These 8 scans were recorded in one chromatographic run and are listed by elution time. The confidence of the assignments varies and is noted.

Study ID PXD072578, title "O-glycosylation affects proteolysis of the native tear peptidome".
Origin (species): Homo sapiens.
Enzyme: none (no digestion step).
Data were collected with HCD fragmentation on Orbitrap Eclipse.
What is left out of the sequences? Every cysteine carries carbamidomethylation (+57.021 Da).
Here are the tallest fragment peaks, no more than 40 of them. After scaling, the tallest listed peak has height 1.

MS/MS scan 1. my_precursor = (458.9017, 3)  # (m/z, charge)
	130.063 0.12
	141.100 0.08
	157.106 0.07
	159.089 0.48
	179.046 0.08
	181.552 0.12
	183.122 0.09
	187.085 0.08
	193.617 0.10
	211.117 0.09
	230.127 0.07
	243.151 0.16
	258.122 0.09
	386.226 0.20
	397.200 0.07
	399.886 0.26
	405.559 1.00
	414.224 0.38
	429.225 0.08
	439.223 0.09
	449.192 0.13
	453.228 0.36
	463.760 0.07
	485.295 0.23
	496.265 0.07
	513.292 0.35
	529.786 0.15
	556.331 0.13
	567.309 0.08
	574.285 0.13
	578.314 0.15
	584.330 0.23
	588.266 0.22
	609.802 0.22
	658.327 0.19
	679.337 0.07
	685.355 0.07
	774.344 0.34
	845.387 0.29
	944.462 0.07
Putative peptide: RAWVAWRNRC, probability 99%
Intensity explained: 60%
Precursor neutral mass: 1373.683 Da
Fragment ions:
mz,ion
159.089,imm(W)
179.046,y1
211.117,b2-NH3
230.127,internal AW-CO
258.122,internal AW
386.226,a3
397.200,b3-NH3
414.224,b3
449.192,y3
453.228,p-NH3³⁺
463.760,b7²⁺
485.295,a4
496.265,b4-NH3
513.292,b4
556.331,a5
567.309,b5-NH3
574.285,y8²⁺
584.330,b5
588.266,y4-NH3
609.802,y9²⁺
774.344,y5-NH3
845.387,y6-NH3
944.462,y7-NH3

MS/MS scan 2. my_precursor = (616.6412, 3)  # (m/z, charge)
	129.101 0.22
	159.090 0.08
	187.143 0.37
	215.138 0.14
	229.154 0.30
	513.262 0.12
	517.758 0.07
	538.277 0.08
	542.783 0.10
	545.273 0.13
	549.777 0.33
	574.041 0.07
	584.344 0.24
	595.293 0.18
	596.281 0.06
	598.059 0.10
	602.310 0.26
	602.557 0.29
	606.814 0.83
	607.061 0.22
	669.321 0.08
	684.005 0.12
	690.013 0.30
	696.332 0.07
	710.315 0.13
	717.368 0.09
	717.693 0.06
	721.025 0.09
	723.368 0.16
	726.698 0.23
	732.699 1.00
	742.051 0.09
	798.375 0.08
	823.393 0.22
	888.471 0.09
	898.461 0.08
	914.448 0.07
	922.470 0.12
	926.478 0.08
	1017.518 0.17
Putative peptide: KADAAPDEKVLDSGFRE, probability 90%
Intensity explained: 13%
Precursor neutral mass: 1846.902 Da
Fragment ions:
mz,ion
513.262,b10²⁺
595.293,y5
669.321,b7
696.332,y12²⁺
710.315,y6
798.375,b8
823.393,y7
922.470,y8

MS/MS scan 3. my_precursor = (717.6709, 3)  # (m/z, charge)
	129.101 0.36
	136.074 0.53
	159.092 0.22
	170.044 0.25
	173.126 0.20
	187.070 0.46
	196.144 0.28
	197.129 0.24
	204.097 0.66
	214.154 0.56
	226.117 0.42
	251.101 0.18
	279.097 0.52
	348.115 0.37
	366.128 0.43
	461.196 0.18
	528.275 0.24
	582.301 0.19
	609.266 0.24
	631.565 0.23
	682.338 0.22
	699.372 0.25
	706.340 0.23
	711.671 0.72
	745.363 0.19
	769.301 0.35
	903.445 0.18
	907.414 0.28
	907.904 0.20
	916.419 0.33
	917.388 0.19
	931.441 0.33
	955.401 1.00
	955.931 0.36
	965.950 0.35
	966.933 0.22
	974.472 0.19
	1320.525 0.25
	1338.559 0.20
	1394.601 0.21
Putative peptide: QINSRYWCNDGKTPGAVNA, probability 60%
Precursor neutral mass: 2149.991 Da
Fragment ions:
mz,ion
136.074,imm(Y)
159.092,imm(W)
187.070,y2-NH3
204.097,y2
214.154,a2
226.117,internal PGA
528.275,y6
582.301,b5-NH3
711.671,p-H2O³⁺
745.363,b6-NH3
916.419,b16-NH3²⁺
931.441,b7-NH3
965.950,b17-NH3²⁺
974.472,b17²⁺
1320.525,b10-NH3
1394.601,b11

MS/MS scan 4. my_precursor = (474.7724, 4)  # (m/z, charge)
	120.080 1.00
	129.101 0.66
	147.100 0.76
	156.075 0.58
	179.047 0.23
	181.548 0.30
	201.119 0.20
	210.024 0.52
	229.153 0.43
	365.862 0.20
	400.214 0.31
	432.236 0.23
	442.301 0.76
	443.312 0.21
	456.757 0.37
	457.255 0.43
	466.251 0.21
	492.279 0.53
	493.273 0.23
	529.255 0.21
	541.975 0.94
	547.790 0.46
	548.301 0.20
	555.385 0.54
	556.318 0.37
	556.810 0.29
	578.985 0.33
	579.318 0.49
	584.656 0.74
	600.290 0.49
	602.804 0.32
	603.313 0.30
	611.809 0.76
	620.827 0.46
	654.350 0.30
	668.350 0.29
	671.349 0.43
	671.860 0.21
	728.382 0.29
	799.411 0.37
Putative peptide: KSILLTEQALAKAGKGMH, probability 99%
Intensity explained: 35%
Precursor neutral mass: 1895.060 Da
Fragment ions:
mz,ion
156.075,y1
400.214,y8²⁺
442.301,b4
456.757,y9²⁺
457.255,y9²⁺+i
492.279,y10²⁺
529.255,y5
547.790,y11-NH3²⁺
555.385,b5
600.290,y6
620.827,y12²⁺
671.349,y13²⁺
728.382,y7

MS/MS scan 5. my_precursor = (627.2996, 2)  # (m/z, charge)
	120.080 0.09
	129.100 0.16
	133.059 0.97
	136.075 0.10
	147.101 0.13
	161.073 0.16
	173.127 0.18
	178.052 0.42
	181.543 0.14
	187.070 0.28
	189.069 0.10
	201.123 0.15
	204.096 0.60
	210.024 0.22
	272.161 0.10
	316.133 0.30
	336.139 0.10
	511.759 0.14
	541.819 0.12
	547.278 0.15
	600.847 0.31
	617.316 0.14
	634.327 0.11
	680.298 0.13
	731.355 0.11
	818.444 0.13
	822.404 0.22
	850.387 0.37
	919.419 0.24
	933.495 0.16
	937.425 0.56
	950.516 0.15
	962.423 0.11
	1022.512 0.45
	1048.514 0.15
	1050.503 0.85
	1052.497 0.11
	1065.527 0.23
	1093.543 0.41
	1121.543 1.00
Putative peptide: GMDGYRGISLAN, probability 99%
Intensity explained: 68%
Precursor neutral mass: 1252.585 Da
Fragment ions:
mz,ion
133.059,y1
136.075,imm(Y)
161.073,a2
173.127,internal IS-CO
187.070,y2-NH3
189.069,b2
201.123,internal IS
204.096,y2
272.161,internal SLA
850.387,b8
919.419,b9-H2O
933.495,y9-NH3
937.425,b9
950.516,y9
1022.512,a10
1048.514,y10-NH3
1050.503,b10
1065.527,y10
1093.543,a11
1121.543,b11

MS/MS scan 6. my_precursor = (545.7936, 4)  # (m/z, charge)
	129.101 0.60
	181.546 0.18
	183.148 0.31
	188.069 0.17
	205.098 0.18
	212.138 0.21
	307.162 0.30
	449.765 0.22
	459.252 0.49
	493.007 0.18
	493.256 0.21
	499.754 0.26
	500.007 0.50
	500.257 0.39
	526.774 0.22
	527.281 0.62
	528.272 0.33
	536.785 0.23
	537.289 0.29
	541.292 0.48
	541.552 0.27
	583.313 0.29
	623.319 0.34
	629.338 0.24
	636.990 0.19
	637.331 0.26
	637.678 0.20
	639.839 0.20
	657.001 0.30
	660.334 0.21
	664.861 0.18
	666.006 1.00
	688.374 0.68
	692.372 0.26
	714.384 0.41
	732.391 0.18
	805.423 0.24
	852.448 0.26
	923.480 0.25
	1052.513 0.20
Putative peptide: LKKCSTSPLLEACEFLRK, probability 90%
Intensity explained: 33%
Precursor neutral mass: 2179.145 Da
Fragment ions:
mz,ion
129.101,y1-H2O
459.252,y11³⁺
541.292,p-H2O⁴⁺
583.313,y9²⁺
629.338,b11²⁺
639.839,y10²⁺
664.861,b12²⁺
688.374,y11²⁺
805.423,b7
852.448,y6
923.480,y7
1052.513,y8

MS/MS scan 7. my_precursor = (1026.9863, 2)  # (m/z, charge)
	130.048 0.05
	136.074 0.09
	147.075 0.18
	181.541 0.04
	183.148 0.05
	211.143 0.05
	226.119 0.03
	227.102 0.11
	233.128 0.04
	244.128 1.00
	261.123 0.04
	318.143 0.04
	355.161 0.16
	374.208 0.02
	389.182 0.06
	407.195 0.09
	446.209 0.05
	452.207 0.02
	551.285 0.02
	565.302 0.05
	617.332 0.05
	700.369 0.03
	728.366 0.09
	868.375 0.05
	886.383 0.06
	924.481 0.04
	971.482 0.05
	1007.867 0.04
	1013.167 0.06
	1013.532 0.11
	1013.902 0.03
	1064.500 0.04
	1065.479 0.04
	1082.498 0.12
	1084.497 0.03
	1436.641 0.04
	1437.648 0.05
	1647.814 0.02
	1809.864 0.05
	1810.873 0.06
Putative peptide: GYGYGPYQPVPEQPLYPQ, probability 90%
Intensity explained: 85%
Precursor neutral mass: 2051.958 Da
Fragment ions:
mz,ion
130.048,y1-NH3
136.074,imm(Y)
147.075,y1
183.148,internal PL-CO
211.143,internal PL
226.119,y2-H2O
227.102,y2-NH3
233.128,internal PY-CO
244.128,y2
261.123,internal PY
318.143,internal YGP
355.161,internal PEQ
374.208,internal PLY
389.182,y3-H2O
407.195,y3
551.285,internal PVPEQ
565.302,internal PEQPL
617.332,y5
728.366,y6-NH3
868.375,b8-H2O
886.383,b8
971.482,y8
1064.500,b10-H2O
1065.479,b10-NH3
1082.498,b10
1436.641,b13
1437.648,b13+i
1809.864,b16
1810.873,b16+i

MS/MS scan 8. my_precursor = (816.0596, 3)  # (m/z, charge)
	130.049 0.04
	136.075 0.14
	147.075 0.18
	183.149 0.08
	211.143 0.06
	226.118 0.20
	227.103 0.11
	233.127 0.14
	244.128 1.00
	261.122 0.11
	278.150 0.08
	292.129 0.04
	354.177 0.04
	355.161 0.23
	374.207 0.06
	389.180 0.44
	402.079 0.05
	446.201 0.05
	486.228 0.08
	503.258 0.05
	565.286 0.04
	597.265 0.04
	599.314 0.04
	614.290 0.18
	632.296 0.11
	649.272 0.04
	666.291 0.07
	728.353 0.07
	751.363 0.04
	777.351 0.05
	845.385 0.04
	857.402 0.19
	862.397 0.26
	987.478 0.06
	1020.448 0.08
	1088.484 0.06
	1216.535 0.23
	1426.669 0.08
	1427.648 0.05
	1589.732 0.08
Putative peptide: GYGPYQPVPEQPLYPQPYQPQ, probability 90%
Intensity explained: 79%
Precursor neutral mass: 2445.157 Da
Fragment ions:
mz,ion
130.049,y1-NH3
136.075,imm(Y)
147.075,y1
183.149,internal PL-CO
211.143,internal PL
226.118,y2-H2O
227.103,y2-NH3
233.127,internal PY-CO
244.128,y2
261.122,internal PY
355.161,y3-NH3
446.201,internal GPYQ
486.228,internal PYQP
599.314,internal PLYPQ
614.290,internal PQPYQ
632.296,y5
649.272,b6-NH3
666.291,b6
728.353,internal PEQPLY
845.385,b8-NH3
857.402,y7
862.397,b8
1020.448,y8
1088.484,b10
1216.535,b11
1426.669,b13
1589.732,b14